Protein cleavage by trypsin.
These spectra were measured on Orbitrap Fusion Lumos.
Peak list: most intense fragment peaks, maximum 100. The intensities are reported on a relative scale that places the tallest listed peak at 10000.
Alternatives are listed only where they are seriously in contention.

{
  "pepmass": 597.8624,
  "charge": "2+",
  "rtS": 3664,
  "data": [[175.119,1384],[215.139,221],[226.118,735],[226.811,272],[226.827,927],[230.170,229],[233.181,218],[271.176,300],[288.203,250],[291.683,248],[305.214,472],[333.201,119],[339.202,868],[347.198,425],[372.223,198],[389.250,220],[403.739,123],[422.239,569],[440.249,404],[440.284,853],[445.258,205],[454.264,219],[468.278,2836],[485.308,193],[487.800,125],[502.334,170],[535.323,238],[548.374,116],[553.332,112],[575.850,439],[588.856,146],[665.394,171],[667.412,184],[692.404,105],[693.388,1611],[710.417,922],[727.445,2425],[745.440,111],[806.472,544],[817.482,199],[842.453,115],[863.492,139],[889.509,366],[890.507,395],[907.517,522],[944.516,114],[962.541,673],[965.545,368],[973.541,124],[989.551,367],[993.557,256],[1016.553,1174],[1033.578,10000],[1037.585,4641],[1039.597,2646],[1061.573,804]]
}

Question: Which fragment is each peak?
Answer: 175.119 y1; 288.203 y2; 389.250 y3; 502.334 y4; 727.445 y6; 468.278 b1; 693.388 b3; 806.472 b4; 907.517 b5; 271.176 y2-NH3; 372.223 y3-NH3; 485.308 y4-NH3; 710.417 y6-NH3; 889.509 b5-H2O; 440.284 a1; 665.394 a3; 588.856 precursor-H2O++; 339.202 int PQL; 440.249 int PQLT; 553.332 int PQLTI; 305.214 cleaved tag; 890.507 b5-H2O M+1

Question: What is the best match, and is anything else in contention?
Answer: [+304.2071]-YPQLTIR
Confidence: secure, 99%

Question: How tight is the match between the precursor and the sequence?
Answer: That is an error of +0.8 ppm, since the calculated m/z is 597.8619.